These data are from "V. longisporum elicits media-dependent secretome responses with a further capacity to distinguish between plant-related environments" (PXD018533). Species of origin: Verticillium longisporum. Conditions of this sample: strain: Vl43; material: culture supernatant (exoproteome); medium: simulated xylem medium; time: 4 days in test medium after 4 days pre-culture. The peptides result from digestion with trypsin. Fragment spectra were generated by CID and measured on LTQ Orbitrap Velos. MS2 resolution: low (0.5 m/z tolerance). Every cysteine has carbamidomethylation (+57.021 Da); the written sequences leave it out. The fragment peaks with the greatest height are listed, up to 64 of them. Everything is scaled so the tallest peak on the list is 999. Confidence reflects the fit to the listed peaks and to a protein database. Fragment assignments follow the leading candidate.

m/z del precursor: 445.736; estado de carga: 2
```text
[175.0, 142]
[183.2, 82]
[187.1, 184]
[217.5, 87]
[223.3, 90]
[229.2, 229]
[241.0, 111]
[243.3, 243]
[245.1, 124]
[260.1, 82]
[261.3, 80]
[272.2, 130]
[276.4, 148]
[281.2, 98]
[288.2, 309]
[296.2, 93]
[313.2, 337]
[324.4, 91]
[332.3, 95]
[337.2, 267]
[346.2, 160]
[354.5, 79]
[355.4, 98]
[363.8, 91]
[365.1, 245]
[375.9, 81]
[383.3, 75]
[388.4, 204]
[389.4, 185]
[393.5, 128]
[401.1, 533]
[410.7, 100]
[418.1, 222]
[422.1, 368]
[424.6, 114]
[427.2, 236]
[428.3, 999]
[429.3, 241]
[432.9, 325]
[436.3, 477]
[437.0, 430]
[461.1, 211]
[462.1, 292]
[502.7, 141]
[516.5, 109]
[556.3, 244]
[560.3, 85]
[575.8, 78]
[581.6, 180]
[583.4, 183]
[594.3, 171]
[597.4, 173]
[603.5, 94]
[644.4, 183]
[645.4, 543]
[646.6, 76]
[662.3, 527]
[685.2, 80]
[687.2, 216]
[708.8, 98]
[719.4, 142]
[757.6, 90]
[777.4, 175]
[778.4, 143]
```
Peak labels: y2+ +EK 276.4 | y5+ +CLI 662.3 | y6+ +D 777.4 | b2+ +LD 229.2 | b5-H2O+ 597.4 | parent-H2O++ 436.3
Shortlist:
  LDCLIEK (95%)
PTMs: only the fixed ones | Chemical formula: C38H67N9O13S | Theoretical neutral mass: 889.4579 Da | Intensity explained: 14% | Backbone bonds with an ion: 3 of 6 | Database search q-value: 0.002 | Protein: FAD-binding PCMH-type domain-containing protein (BN1708_008253, A0A0G4N237) | Residues: 436-442 | Taxon: Verticillium longisporum | Residues whose order the peaks leave open: C3-I5, E6-K7